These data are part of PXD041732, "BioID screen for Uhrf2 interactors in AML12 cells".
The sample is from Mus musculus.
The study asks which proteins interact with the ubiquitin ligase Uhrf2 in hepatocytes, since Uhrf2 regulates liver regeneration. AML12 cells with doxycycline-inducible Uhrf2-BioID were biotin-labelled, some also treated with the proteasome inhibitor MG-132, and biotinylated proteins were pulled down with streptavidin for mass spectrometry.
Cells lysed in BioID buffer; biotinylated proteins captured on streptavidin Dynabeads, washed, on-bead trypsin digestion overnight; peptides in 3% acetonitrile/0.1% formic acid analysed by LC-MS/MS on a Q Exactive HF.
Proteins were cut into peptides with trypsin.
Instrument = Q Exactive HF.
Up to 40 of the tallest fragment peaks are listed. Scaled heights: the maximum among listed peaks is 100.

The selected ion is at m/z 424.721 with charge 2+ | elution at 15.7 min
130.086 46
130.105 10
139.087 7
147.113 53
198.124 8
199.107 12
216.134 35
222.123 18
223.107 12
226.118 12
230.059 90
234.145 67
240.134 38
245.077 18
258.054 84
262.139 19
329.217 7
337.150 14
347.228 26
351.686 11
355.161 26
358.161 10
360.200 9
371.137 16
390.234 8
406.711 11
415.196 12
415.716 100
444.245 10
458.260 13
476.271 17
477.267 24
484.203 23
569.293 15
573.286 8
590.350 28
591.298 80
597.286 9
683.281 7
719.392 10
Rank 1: EKDELSK [0.99]
Intensity explained: 59%
Backbone bonds with an ion: 6 of 6
Organism: Mus musculus
Ion assignments:
415.716 precursor-18(2+)
591.298 y5
234.145 y2
147.113 y1
130.086 y1-17
240.134 b2-18
216.134 y2-18
347.228 y3
355.161 b3-18
484.203 b4-18
245.077 DE internal
476.271 y4
458.260 y4-18
351.686 y6-17(2+)
358.161 DEL internal
719.392 y6
360.200 y6(2+)
597.286 b5-18
573.286 y5-18
329.217 y3-18